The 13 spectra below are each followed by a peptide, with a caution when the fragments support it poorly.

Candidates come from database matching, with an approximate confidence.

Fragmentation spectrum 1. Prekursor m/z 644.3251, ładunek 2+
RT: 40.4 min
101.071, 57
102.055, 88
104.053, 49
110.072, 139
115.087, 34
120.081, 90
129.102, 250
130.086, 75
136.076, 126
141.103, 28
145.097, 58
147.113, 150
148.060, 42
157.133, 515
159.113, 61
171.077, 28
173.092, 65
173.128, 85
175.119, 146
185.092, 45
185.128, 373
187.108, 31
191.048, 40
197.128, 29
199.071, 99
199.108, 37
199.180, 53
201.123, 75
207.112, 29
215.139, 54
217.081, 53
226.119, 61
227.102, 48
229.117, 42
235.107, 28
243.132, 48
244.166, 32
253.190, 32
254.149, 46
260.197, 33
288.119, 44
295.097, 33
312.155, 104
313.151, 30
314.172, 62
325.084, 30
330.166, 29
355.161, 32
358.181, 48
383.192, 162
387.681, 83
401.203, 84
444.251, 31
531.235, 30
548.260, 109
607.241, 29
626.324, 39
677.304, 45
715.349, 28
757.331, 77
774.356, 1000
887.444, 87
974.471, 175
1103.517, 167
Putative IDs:
1. AIESLPEQNMR (0.90)
Mods: none
Calculated mass: 1286.6289 Da
Bond coverage: 7 of 10
From protein: Pre-mRNA-splicing factor syf1 homolog (fand, A1Z9G2)
Matched peaks: 101.071 imm(Q); 102.055 imm(E); 104.053 imm(M); 157.133 a2+; 173.128 internal-SL-CO; 175.119 y1+; 185.128 b2+; 199.071 internal-ES-H2O; 199.108 internal-PE-CO; 201.123 internal-SL; 215.139 internal-IE-CO; 217.081 internal-ES; 227.102 internal-PE; 243.132 internal-IE; 312.155 internal-IES-H2O; 314.172 b3+; 330.166 internal-IES; 355.161 internal-PEQ; 383.192 b4-H2O+; 387.681 y6++; 401.203 b4+; 531.235 y4-NH3+; 548.260 y4+; 677.304 y5+; 757.331 y6-NH3+; 774.356 y6+; 887.444 y7+; 974.471 y8+; 1103.517 y9+

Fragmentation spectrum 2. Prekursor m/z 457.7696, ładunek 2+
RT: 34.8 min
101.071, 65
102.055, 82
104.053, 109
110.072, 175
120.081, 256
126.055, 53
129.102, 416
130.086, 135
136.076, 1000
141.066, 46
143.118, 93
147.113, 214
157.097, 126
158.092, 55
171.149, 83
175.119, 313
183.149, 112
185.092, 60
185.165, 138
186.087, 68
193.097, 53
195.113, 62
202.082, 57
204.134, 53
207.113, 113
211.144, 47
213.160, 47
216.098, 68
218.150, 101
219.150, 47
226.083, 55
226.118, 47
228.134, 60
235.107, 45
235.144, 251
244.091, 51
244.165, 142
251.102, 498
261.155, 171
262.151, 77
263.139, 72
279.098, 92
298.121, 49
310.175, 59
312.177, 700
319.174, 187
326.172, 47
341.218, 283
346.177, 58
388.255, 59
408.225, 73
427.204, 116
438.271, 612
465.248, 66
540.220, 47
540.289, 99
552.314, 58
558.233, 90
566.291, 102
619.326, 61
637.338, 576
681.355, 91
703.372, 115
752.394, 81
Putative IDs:
1. NEVQLIAK (0.65)
2. YISLPPPK (0.20)
Another sequence also explains some of the peaks.
Matched peaks for the first candidate: 101.071 imm(Q); 102.055 imm(E); 129.102 y1-H2O+; 130.086 y1-NH3+; 147.113 y1+; 216.098 a2+; 218.150 y2+; 226.083 b2-H2O+; 244.091 b2+; 566.291 b5-H2O+

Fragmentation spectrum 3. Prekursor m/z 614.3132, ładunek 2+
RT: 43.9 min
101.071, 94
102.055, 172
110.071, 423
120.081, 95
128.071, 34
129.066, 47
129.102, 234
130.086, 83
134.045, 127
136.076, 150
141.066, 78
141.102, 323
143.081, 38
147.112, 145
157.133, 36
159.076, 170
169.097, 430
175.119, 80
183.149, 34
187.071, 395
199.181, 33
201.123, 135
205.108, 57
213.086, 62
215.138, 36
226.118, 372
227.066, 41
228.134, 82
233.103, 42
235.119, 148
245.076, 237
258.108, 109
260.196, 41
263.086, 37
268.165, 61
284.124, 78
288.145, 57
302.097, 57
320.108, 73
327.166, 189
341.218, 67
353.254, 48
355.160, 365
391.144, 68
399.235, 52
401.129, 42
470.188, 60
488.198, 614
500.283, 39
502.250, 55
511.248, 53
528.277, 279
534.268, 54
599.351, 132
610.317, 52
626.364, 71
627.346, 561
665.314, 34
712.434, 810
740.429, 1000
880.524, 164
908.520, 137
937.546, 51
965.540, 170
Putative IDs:
1. RLEEVIPAGED (0.99)
Mods: none
Calculated mass: 1226.6143 Da
Bond coverage: 8 of 10
From protein: Trafficking protein particle complex subunit (Bet3, Q9VSY8)
Matched peaks: 102.055 imm(E); 134.045 y1+; 226.118 internal-PAG; 245.076 y2-H2O+; 258.108 internal-AGE; 263.086 y2+; 302.097 y3-H2O+; 320.108 y3+; 355.160 internal-PAGE; 391.144 y4+; 399.235 b3+; 470.188 y5-H2O+; 488.198 y5+; 500.283 a4+; 511.248 b4-NH3+; 528.277 b4+; 599.351 a5+; 610.317 b5-NH3+; 627.346 b5+; 712.434 a6+; 740.429 b6+; 880.524 a8+; 908.520 b8+; 937.546 a9+; 965.540 b9+

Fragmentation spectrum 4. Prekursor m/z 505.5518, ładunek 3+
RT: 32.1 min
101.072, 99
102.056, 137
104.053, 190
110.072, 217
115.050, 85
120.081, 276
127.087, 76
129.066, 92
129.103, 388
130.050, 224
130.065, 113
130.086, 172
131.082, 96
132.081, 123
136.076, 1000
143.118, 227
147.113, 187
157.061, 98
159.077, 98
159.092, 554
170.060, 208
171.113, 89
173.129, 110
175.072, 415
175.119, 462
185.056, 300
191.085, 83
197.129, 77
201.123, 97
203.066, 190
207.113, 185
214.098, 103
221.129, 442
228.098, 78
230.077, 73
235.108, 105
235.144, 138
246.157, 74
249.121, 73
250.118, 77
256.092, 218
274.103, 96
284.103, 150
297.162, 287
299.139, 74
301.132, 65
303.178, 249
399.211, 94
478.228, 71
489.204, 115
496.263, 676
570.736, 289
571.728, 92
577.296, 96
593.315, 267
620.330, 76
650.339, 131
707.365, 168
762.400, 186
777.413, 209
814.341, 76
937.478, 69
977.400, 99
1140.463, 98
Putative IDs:
1. WNYDNDGGPPSHR (0.99)
Mods: none
Calculated mass: 1513.6335 Da
Bond coverage: 7 of 12
From protein: WW domain-containing adapter protein with coiled-coil homolog (wcy, Q9VX88)
Matched peaks: 110.072 imm(H); 136.076 imm(Y); 159.092 imm(W); 175.119 y1+; 230.077 internal-DGG; 284.103 b2-NH3+; 297.162 y5++; 301.132 b2+; 399.211 y3+; 496.263 y4+; 593.315 y5+; 650.339 y6+; 707.365 y7+

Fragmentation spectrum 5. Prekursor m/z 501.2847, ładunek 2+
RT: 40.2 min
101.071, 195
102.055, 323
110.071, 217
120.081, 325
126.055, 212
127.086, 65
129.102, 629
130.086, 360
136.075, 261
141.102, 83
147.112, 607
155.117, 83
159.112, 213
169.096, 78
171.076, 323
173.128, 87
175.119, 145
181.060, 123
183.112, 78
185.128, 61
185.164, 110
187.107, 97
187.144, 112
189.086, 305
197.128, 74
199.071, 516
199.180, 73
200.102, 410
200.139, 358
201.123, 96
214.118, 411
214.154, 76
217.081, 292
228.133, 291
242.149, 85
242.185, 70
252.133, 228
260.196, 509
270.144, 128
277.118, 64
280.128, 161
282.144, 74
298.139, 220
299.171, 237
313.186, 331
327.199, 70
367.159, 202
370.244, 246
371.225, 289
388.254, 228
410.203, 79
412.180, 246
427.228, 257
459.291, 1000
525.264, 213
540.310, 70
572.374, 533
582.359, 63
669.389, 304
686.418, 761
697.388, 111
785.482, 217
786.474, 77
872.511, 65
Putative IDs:
1. ESVNLAQIK (0.99)
Mods: none
Calculated mass: 1000.5553 Da
Bond coverage: 8 of 8
From protein: Coatomer subunit delta (deltaCOP, Q9W555)
Matched peaks: 101.071 imm(Q); 102.055 a1+; 129.102 y1-H2O+; 130.086 y1-NH3+; 147.112 y1+; 159.112 internal-SV-CO; 169.096 internal-SV-H2O; 185.128 internal-LA; 187.107 internal-SV; 189.086 a2+; 199.071 b2-H2O+; 200.102 internal-AQ; 200.139 internal-NL-CO; 214.118 internal-VN; 214.154 internal-QI-CO; 217.081 b2+; 228.133 internal-NL; 242.149 internal-QI; 242.185 y2-H2O+; 260.196 y2+; 298.139 b3-H2O+; 299.171 internal-NLA; 313.186 internal-LAQ; 327.199 internal-VNL; 370.244 y3-H2O+; 371.225 y3-NH3+; 388.254 y3+; 412.180 b4-H2O+; 427.228 internal-NLAQ; 459.291 y4+; 525.264 b5-H2O+; 572.374 y5+; 669.389 y6-NH3+; 686.418 y6+; 785.482 y7+; 872.511 y8+

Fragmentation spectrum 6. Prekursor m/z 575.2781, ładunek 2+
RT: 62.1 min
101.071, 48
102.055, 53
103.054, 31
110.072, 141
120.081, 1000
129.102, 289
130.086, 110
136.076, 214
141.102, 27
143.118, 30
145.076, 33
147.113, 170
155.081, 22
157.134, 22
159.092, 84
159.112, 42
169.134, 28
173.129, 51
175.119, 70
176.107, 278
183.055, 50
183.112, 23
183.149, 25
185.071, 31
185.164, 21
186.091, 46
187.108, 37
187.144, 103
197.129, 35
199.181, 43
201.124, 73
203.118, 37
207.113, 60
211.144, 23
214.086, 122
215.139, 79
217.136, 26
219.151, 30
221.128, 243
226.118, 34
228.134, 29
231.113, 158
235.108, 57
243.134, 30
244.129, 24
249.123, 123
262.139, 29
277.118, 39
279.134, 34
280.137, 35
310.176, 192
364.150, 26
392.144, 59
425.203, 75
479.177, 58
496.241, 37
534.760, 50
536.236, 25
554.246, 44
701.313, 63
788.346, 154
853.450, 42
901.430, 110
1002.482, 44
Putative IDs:
1. FTLSFEDYK (0.99)
Mods: none
Calculated mass: 1148.5390 Da
Bond coverage: 8 of 8
From protein: DNA replication licensing factor Mcm6 (Mcm6, Q9V461)
Matched peaks: 102.055 imm(E); 120.081 imm(F); 129.102 y1-H2O+; 130.086 y1-NH3+; 136.076 imm(Y); 147.113 y1+; 173.129 internal-LS-CO; 183.112 internal-LS-H2O; 187.144 internal-TL-CO; 197.129 internal-TL-H2O; 201.124 internal-LS; 207.113 internal-SF-CO; 215.139 internal-TL; 221.128 a2+; 231.113 b2-H2O+; 235.108 internal-SF; 249.123 b2+; 277.118 internal-FE; 310.176 y2+; 364.150 internal-SFE; 392.144 internal-FED; 425.203 y3+; 479.177 internal-SFED; 536.236 y4-H2O+; 554.246 y4+; 701.313 y5+; 788.346 y6+; 901.430 y7+; 1002.482 y8+

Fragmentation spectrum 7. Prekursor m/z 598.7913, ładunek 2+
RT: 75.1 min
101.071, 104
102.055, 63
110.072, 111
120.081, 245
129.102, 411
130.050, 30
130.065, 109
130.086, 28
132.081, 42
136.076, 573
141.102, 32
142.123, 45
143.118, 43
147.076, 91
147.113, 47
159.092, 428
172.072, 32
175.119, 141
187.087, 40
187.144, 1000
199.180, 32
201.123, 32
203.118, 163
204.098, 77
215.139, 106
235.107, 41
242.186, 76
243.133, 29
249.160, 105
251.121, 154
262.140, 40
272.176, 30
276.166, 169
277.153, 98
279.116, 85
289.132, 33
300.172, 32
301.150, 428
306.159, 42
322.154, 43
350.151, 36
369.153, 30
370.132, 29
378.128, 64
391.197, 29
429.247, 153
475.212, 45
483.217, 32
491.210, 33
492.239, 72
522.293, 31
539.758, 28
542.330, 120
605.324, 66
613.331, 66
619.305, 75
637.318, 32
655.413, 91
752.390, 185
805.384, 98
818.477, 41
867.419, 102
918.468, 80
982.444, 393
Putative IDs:
1. TIDDFLWMR (0.99)
Mods: none
Calculated mass: 1195.5696 Da
Bond coverage: 7 of 8
From protein: Nuclear pore protein (Nup93-2, Q9VFE7)
Matched peaks: 120.081 imm(F); 159.092 imm(W); 175.119 y1+; 187.144 a2+; 215.139 b2+; 289.132 y2-NH3+; 306.159 y2+; 378.128 internal-DDF; 475.212 y3-NH3+; 483.217 y7-NH3++; 491.210 internal-IDDF; 492.239 y3+; 539.758 y8-NH3++; 605.324 y4+; 752.390 y5+; 867.419 y6+; 982.444 y7+

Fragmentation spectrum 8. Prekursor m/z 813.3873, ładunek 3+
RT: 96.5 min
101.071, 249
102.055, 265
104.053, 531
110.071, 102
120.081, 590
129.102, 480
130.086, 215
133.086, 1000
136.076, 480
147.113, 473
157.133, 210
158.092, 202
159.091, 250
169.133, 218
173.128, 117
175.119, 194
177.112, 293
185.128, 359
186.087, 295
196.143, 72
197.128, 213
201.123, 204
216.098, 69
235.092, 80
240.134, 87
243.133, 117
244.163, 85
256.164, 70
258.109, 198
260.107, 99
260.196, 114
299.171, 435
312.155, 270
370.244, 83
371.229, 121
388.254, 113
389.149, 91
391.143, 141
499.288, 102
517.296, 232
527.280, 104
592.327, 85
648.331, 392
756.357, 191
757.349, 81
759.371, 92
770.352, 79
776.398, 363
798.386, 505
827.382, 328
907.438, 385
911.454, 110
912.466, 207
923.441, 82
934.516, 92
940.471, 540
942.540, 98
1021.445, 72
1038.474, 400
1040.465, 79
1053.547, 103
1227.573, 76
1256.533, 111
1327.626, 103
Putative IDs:
1. ALAQQEDALLESMMMQMEQIK (0.99)
Mods: none
Calculated mass: 2437.1361 Da
Bond coverage: 15 of 20
From protein: Kinesin-like protein Klp61F (Klp61F, P46863)
Matched peaks: 101.071 imm(Q); 102.055 imm(E); 104.053 imm(M); 129.102 y1-H2O+; 130.086 y1-NH3+; 147.113 y1+; 157.133 a2+; 185.128 b2+; 256.164 b3+; 260.196 y2+; 370.244 y3-H2O+; 371.229 y3-NH3+; 388.254 y3+; 389.149 internal-QME; 391.143 internal-MMQ; 499.288 y4-H2O+; 517.296 y4+; 648.331 y5+; 756.357 b7+; 759.371 y6-NH3+; 776.398 y6+; 827.382 b8+; 907.438 y7+; 923.441 b9-NH3+; 940.471 b9+; 1021.445 y8-NH3+; 1038.474 y8+; 1053.547 b10+; 1256.533 y10+

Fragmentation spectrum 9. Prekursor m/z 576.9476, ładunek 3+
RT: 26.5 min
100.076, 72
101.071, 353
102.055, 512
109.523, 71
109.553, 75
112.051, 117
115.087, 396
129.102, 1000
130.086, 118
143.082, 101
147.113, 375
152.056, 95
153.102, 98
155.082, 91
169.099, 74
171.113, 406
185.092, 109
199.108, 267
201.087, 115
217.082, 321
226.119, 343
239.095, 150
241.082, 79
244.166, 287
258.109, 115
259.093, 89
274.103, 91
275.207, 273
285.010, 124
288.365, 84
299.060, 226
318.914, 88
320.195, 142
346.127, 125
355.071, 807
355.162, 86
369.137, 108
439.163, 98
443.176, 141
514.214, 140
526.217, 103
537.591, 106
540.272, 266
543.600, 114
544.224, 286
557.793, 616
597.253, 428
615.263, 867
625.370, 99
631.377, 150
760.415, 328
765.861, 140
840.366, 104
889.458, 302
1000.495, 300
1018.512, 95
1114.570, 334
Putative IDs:
1. TPSEEAPQEEEQVKK (0.99)
Mods: none
Calculated mass: 1727.8214 Da
Bond coverage: 8 of 14
Matched peaks: 101.071 imm(Q); 102.055 imm(E); 129.102 y1-H2O+; 130.086 y1-NH3+; 147.113 y1+; 171.113 a2+; 185.092 internal-PS; 199.108 b2+; 201.087 internal-EA; 217.082 internal-SE; 226.119 internal-PQ; 241.082 internal-EE-H2O; 258.109 internal-QE; 259.093 internal-EE; 275.207 y2+; 355.162 internal-PQE; 443.176 internal-PSEE; 514.214 internal-PSEEA; 526.217 b5-H2O+; 544.224 b5+; 557.793 y9++; 597.253 b6-H2O+; 615.263 b6+; 631.377 y5+; 760.415 y6+; 765.861 y13++; 840.366 b8+; 889.458 y7+; 1000.495 y8-NH3+; 1114.570 y9+

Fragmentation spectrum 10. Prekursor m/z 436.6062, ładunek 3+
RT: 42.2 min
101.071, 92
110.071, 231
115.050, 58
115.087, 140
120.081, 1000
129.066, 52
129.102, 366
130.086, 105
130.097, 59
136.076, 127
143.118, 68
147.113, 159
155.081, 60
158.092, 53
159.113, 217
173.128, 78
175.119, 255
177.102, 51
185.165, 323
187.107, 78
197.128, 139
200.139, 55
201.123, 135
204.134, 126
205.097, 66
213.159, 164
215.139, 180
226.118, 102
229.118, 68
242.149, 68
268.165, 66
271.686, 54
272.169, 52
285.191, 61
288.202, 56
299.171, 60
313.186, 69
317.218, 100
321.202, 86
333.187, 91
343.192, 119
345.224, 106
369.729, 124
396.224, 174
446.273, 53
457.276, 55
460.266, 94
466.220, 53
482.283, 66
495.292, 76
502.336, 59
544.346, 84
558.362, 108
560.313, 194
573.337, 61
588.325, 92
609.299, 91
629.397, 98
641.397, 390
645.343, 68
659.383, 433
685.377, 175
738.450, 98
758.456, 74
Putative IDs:
1. IKQSLPPGLQVK (0.90)
Mods: none
Calculated mass: 1306.7973 Da
Bond coverage: 5 of 11
From protein: Large ribosomal subunit protein eL38 (RpL38, Q9W5N2)
Matched peaks: 101.071 imm(Q); 129.102 y1-H2O+; 130.086 y1-NH3+; 147.113 y1+; 321.202 y6++; 369.729 y7++; 457.276 b4+; 544.346 y5+; 641.397 y6+; 738.450 y7+

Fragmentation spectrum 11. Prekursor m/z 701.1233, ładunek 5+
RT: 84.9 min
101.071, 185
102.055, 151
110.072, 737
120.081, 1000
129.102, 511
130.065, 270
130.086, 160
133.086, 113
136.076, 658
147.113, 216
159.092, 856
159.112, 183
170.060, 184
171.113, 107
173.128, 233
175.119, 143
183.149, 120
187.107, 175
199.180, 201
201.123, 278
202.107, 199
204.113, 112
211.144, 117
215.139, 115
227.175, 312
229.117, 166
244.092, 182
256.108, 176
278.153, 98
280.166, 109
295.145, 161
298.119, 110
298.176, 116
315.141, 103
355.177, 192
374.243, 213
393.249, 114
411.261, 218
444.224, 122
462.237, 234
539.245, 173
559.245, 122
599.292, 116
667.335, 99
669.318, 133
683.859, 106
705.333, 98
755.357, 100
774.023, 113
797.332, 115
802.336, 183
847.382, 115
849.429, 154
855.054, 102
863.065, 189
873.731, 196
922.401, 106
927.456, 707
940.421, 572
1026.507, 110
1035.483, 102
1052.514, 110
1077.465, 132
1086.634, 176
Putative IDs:
1. WSVADQDLDDNLTKDEFTAFLHPEDHPSMK (0.90)
Mods: none
Calculated mass: 3500.5831 Da
Bond coverage: 12 of 29
From protein: Reticulocalbin-3 (scf, Q9W0H8)
Matched peaks: 101.071 imm(Q); 102.055 imm(E); 110.072 imm(H); 120.081 imm(F); 129.102 y1-H2O+; 130.086 y1-NH3+; 147.113 y1+; 159.092 imm(W); 159.112 internal-SV-CO; 171.113 internal-VA; 187.107 internal-SV; 201.123 internal-DL-CO; 215.139 internal-LT; 229.117 internal-DL; 244.092 internal-DQ; 256.108 b2-H2O+; 278.153 y2+; 355.177 b3-H2O+; 444.224 b4+; 462.237 y4+; 539.245 y9++; 559.245 b5+; 599.292 y5+; 669.318 y11++; 755.357 y13++; 802.336 b7+; 863.065 y22+++; 922.401 y8-H2O+; 940.421 y8+; 1077.465 y9+

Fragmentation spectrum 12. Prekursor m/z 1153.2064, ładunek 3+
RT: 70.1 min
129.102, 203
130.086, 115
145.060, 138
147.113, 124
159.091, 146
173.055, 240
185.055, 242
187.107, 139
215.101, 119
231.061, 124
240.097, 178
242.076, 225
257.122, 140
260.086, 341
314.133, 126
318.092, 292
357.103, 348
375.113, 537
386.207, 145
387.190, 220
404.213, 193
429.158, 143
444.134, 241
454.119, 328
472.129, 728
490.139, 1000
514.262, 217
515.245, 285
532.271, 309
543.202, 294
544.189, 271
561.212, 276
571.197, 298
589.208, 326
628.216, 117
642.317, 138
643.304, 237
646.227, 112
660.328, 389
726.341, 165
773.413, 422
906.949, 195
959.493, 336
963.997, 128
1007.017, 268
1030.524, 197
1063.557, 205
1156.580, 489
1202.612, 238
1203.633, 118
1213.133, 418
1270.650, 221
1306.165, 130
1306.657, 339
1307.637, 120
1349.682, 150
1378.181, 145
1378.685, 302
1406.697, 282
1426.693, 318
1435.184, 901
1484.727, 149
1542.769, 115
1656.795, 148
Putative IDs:
1. DGSDDVGGGSADLGELSLRPQNDTAAWLQQQEK (0.99)
Mods: none
Calculated mass: 3456.6029 Da
Bond coverage: 24 of 32
From protein: LP18708p (nocte, Q9W2U7)
Matched peaks: 129.102 y1-H2O+; 130.086 y1-NH3+; 145.060 a2+; 147.113 y1+; 159.091 imm(W); 173.055 b2+; 187.107 internal-DV-CO; 215.101 internal-DV; 231.061 internal-DD; 242.076 b3-H2O+; 257.122 internal-QQ; 260.086 b3+; 318.092 internal-SDD; 357.103 b4-H2O+; 375.113 b4+; 386.207 y3-H2O+; 387.190 y3-NH3+; 404.213 y3+; 472.129 b5-H2O+; 490.139 b5+; 514.262 y4-H2O+; 515.245 y4-NH3+; 532.271 y4+; 561.212 a6+; 571.197 b6-H2O+; 589.208 b6+; 628.216 b7-H2O+; 642.317 y5-H2O+; 643.304 y5-NH3+; 646.227 b7+; 660.328 y5+; 773.413 y6+; 906.949 y15++; 959.493 y7+; 1007.017 y17++; 1030.524 y8+; 1063.557 y18++; 1156.580 y20++; 1202.612 y10+; 1213.133 y21++; 1270.650 y22++; 1306.165 y23++; 1306.657 y23++ isotope; 1349.682 y24++; 1378.181 y25++; 1378.685 y25++ isotope; 1406.697 y26++; 1426.693 y27-NH3++; 1484.727 y28++; 1656.795 y14+

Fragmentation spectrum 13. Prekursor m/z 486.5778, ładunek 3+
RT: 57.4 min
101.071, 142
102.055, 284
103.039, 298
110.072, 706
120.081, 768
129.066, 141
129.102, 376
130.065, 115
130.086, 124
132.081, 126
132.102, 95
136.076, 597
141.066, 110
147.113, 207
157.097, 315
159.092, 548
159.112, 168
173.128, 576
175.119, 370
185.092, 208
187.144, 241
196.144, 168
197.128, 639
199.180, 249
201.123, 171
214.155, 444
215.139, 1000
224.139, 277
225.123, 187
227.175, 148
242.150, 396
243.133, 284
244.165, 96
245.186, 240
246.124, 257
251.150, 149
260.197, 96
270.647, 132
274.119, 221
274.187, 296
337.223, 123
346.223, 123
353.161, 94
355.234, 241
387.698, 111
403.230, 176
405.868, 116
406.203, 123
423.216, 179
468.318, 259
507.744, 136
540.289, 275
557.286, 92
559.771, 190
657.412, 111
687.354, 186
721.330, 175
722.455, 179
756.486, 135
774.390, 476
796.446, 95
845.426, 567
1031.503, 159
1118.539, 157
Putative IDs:
1. ELPSWASFHEVR (0.99)
Mods: none
Calculated mass: 1456.7099 Da
Bond coverage: 10 of 11
From protein: Double parked, isoform A (dup, Q7JVY2)
Matched peaks: 102.055 a1+; 110.072 imm(H); 120.081 imm(F); 157.097 internal-PS-CO; 159.092 imm(W); 175.119 y1+; 185.092 internal-PS; 215.139 a2+; 225.123 b2-H2O+; 243.133 b2+; 246.124 internal-SW-CO; 270.647 y4++; 274.119 internal-SW; 274.187 y2+; 387.698 y6++; 403.230 y3+; 405.868 y10+++; 406.203 y10+++ isotope; 423.216 y7++; 507.744 y8-NH3++; 540.289 y4+; 559.771 y9++; 687.354 y5+; 774.390 y6+; 845.426 y7+; 1031.503 y8+; 1118.539 y9+

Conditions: The sample analysed here came from Drosophila melanogaster. Digested with trypsin. Run on Q Exactive, fragmented with HCD.